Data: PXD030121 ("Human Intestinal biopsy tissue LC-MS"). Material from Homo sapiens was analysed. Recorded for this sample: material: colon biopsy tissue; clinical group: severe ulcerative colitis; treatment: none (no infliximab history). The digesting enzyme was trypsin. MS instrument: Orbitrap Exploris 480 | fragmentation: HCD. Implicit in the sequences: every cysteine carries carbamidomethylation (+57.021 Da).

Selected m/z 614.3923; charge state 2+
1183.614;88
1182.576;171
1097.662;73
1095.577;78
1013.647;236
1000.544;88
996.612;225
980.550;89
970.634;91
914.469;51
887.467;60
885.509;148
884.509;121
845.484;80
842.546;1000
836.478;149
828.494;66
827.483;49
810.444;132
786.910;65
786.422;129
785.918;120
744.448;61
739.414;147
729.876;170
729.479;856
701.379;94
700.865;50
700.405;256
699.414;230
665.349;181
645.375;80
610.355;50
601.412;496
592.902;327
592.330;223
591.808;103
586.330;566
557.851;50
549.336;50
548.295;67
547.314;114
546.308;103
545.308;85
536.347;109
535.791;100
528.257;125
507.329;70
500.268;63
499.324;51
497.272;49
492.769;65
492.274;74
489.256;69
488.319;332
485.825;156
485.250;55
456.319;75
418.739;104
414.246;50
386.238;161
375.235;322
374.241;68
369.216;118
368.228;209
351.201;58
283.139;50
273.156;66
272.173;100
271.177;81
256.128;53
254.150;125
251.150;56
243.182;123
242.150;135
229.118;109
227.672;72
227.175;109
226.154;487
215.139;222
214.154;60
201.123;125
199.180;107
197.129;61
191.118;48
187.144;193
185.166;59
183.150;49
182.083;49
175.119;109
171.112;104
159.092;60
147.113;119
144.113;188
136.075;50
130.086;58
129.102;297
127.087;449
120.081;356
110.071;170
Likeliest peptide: LTK(carb)LQILSLR (prob. 0.90)
Mods: carbamylation on K3
Calculated mass: 1226.7711 Da
Error: -0.8 ppm
Bond coverage: 7 of 9
From protein: Ras suppressor protein 1 (RSU1, Q15404)
Residues: 156-165
Precursor neutral mass: 1226.770 Da
Ions assigned: y7 at 842.55, y4 at 488.32, y3 at 375.24, y8 at 1013.65, y8-NH3 at 996.61, b2 at 215.14, b3-H2O at 368.23, a2 at 187.14, b3 at 386.24, b3-NH3 at 369.22, y1 at 175.12, y2-NH3 at 271.18, y9-NH3 at 1097.66, y8²⁺ at 507.33, b2-H2O at 197.13, b4 at 499.32, y9-NH3²⁺ at 549.34, y9²⁺ at 557.85, b5-NH3 at 610.36